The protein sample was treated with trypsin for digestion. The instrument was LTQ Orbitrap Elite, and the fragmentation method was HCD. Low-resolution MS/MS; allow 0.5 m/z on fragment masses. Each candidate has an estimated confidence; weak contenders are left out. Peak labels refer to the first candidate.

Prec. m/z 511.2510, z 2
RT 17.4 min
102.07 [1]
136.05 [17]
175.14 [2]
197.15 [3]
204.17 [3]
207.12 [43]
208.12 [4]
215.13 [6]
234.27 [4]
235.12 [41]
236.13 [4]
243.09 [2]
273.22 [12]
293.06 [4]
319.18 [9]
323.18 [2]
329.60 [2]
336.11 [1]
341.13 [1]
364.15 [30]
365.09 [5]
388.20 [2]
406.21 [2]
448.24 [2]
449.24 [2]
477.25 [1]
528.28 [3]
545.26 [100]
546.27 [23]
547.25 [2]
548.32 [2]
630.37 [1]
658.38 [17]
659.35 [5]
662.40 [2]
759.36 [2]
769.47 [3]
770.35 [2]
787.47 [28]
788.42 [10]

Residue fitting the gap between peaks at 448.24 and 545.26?
Peak-to-peak difference 97.02; matches proline (P), residue mass 97.05.

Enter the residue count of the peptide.
It contains 9 residues.

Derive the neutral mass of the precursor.
It comes to 1020.487 Da, via (m/z − 1.00728) × 2.

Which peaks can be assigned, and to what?
mz,ion
136.05,immonium Y
175.14,y1
207.12,a2
215.13,y2-NH3
235.12,b2
273.22,y5++
319.18,y3
364.15,b3
365.09,b3 iso1
448.24,y4
477.25,b4
528.28,y5-NH3
545.26,y5
546.27,y5 iso1
658.38,y6
659.35,y6 iso1
769.47,y7-H2O
787.47,y7
788.42,y7 iso1

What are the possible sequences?
AYEIPESGR
Probability: 99%
Runners-up: none

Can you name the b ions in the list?
b2, b3 and b4.

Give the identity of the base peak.
Peak at m/z 545.26, assigned y5: the last 5 residues (PESGR), charge 1+.

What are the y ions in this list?
y1, y3, y4, y5, y6 and y7.